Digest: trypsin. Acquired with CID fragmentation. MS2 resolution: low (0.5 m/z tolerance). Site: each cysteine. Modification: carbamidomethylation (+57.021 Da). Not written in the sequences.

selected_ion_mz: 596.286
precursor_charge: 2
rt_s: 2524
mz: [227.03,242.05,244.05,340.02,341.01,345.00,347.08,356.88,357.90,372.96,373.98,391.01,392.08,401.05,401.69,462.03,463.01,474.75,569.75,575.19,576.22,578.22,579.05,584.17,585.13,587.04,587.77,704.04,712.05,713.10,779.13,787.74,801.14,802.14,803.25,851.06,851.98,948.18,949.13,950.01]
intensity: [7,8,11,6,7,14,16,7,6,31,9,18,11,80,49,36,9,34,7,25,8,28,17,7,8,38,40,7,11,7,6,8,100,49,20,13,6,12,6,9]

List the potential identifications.
  ENFPELDTAR: high, 99%

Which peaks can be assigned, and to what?
227.03 (b2-17), 244.05 (b2), 347.08 (y3), 372.96 (b3-18), 391.01 (b3), 401.05 (y7(2+)), 462.03 (y4), 463.01 (y4 isotope), 474.75 (y8(2+)), 575.19 (y5), 576.22 (y5 isotope), 587.04 (p-18(2+)), 704.04 (y6), 712.05 (b6-18), 801.14 (y7), 802.14 (y7 isotope), 948.18 (y8), 949.13 (y8 isotope)

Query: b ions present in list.
b2 and b3.

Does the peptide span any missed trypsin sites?
There are none.

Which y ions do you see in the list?
y3, y4, y5, y6, y7 and y8.

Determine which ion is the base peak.
The peak at m/z 801.14 is the ion y7, which here means the last 7 residues (PELDTAR), charge 1+.